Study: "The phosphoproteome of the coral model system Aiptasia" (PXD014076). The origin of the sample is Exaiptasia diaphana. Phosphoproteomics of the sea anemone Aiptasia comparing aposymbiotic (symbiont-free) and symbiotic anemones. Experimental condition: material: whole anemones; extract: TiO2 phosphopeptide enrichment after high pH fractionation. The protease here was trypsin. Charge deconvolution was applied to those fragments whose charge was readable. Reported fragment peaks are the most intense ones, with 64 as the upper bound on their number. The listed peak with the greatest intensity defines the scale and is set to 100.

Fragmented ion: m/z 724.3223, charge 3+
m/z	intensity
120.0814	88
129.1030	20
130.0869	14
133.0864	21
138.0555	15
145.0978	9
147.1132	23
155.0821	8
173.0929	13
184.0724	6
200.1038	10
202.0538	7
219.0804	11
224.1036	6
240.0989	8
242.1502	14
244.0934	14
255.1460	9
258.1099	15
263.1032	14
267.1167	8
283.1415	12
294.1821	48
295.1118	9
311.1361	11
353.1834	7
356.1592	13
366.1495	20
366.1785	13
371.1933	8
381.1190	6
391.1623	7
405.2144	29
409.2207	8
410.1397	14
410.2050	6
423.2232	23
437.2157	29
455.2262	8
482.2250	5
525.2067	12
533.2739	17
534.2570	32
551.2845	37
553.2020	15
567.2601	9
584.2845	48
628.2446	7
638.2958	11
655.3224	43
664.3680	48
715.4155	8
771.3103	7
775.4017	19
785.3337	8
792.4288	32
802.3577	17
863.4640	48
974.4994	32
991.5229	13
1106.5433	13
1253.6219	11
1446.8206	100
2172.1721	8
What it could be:
* ATS(ph)NVFAM(ox)FDQAQIQEFK (prob. 0.95)
Mods: phosphorylation on S3 and oxidation on M8
Chemical formula: C93H140N23O33PS
Calculated mass: 2169.9442 Da
Precursor mass error: +0.4 ppm
Cleavages seen: 13 of 17
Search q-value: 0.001
Measured neutral mass: 2169.945 Da
Stretches of unproven order: A1-T2, S3-V5, F6-A7
Fragment annotation: 147.1132 y1; 294.1821 y2; 423.2232 y3; 551.2845 y4; 664.3680 y5; 792.4288 y6; 863.4640 y7; 991.5229 y8; 1106.5433 y9; 1253.6219 y10; 173.0929 b2; 553.2020 b5; 771.3103 b7; 129.1030 y1-H2O; 130.0869 y1-NH3; 405.2144 y3-H2O; 533.2739 y4-H2O; 534.2570 y4-NH3; 775.4017 y6-NH3; 974.4994 y8-NH3; 155.0821 b2-H2O; 356.1592 b4-H3PO4; 455.2262 b5-H3PO4; 145.0978 a2; 525.2067 a5; 200.1038 int(QA); 219.0804 int(AM(ox)); 240.0989 int(QE-H2O); 242.1502 int(QI); 244.0934 int(DQ); 258.1099 int(QE); 263.1032 int(FD); 267.1167 int(M(ox)F-CO); 295.1118 int(M(ox)F); 353.1834 int(IQE-H2O); 366.1495 int(FAM(ox)); 371.1933 int(IQE); 381.1190 int(S(ph)NV); 391.1623 int(FDQ); 410.1397 int(M(ox)FD); 120.0814 Imm-F